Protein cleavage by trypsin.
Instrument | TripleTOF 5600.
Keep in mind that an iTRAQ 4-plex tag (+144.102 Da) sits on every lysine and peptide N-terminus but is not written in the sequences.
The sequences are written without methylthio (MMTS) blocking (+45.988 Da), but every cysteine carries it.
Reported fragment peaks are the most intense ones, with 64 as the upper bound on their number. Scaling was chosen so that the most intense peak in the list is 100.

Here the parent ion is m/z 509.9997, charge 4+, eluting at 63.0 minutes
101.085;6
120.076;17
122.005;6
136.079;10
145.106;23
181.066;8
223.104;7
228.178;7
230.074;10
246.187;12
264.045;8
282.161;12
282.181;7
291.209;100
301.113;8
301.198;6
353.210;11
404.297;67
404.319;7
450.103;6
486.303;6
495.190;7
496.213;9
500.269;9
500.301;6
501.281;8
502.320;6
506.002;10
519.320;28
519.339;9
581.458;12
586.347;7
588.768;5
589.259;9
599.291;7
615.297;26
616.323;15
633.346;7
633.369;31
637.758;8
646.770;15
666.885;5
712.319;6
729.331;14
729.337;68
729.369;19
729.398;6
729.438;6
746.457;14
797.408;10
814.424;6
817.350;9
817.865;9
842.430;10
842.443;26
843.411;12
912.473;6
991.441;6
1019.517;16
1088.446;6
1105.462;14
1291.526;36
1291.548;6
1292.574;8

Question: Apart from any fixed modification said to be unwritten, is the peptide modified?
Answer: The answer is no.

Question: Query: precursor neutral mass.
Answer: Multiplying (m/z − 1.00728) by 4 gives a neutral mass of 2035.970 Da.

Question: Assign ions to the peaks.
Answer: 291.209 y1 | 729.337 b5 | 404.297 y2 | 1291.526 b10 | 633.369 y4 | 519.320 y3 | 615.297 b4 | 1105.462 b8 | 746.457 y5 | 353.210 b2 | 230.074 internal DN | 842.430 b6 | 496.213 b7^2 | 817.350 b13^2 | 500.269 b3 | 264.045 internal CN | 637.758 b10-NH3^2 | 301.113 internal NAD | 814.424 a6 | 712.319 b5-NH3 | 729.438 y5-NH3 | 991.441 b7 | 1088.446 b8-NH3 | 588.768 b9^2

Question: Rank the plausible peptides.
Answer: HAFDNLCNADLNDLK
Est. probability: 0.99

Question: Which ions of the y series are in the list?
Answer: y1, y2, y3, y4 and y5.

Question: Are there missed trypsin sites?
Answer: No.